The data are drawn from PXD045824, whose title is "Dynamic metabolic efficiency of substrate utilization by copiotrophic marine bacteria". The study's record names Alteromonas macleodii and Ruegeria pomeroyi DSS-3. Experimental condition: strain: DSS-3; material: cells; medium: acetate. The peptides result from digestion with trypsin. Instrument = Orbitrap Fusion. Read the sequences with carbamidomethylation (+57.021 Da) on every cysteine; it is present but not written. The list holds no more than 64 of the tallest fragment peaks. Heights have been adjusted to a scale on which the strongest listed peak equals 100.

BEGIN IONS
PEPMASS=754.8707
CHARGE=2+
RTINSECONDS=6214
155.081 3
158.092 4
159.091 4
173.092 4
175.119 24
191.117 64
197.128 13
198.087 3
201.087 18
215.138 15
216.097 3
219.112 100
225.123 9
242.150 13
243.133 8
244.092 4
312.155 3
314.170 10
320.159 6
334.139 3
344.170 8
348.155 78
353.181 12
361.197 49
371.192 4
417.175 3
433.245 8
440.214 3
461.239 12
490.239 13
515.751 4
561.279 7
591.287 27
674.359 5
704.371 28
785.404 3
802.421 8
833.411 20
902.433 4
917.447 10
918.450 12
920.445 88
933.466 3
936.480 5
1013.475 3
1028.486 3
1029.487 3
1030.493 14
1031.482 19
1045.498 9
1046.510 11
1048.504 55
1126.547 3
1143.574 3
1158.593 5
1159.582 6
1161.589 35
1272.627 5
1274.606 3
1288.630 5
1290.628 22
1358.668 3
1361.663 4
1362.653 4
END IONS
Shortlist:
1. FAELQSEITEWR (confidence 99%)
Modifications: none
Molecular formula: C68H101N17O22
Theoretical neutral mass: 1507.7307 Da
Intensity explained: 88%
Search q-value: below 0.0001
Source protein: Amidohydrolase family protein (SPO2808, Q5LPP0)
Species: Ruegeria pomeroyi
Observed mass: 1507.727 Da
Order taken from the database: none
Ion assignments:
175.12  y1
361.20  y2
490.24  y3
591.29  y4
704.37  y5
833.41  y6
920.45  y7
1048.50  y8
1161.59  y9
1290.63  y10
1361.66  y11
219.11  b2
348.16  b3
461.24  b4
918.45  b8
158.09  y1-17
344.17  y2-17
902.43  y7-18
1030.49  y8-18
1031.48  y8-17
515.75  y8-18(2+)
1143.57  y9-18
1272.63  y10-18
191.12  a2
320.16  a3
433.25  a4
173.09  AE-28 internal
197.13  IT-18 internal
198.09  QS-18 internal
201.09  AE internal
215.14  IT internal
216.10  QS internal
225.12  EL-18 internal
242.15  LQ internal
243.13  EL internal
314.17  AEL internal
353.18  ELQ-18 internal
371.19  ELQ internal
417.18  TEW internal
159.09  W immonium